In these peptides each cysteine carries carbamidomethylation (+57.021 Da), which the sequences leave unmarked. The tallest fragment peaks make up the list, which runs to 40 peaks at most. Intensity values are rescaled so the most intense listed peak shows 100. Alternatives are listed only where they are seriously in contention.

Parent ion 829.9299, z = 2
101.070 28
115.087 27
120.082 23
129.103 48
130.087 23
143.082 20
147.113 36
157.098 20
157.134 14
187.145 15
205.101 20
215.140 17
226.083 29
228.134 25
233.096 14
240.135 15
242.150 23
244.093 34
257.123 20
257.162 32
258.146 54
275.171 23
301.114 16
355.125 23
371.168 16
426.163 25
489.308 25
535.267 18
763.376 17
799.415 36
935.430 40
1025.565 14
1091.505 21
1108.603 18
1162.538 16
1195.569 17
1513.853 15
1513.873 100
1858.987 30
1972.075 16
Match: TMTTEAFVNFIKEK (60%)
Neutral mass: 1657.845 Da
Explained peaks:
147.113 → y1
233.096 → b2
129.103 → y1-H2O
130.087 → y1-NH3
258.146 → y2-H2O
205.101 → a2
120.082 → imm F
Looks chimeric with: AANEGALTEDPYLRPGDIITIQK (3+), giving b2 143.082, b3 257.123, y2 275.171, y13 1513.873, y16 1858.987, y17 1972.075

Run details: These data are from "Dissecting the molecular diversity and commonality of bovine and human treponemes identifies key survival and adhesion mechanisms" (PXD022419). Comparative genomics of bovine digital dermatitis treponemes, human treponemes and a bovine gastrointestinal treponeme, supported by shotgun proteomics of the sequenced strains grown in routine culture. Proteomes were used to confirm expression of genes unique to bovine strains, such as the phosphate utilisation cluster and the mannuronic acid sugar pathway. The digest was prepared with trypsin. Instrument | Q Exactive.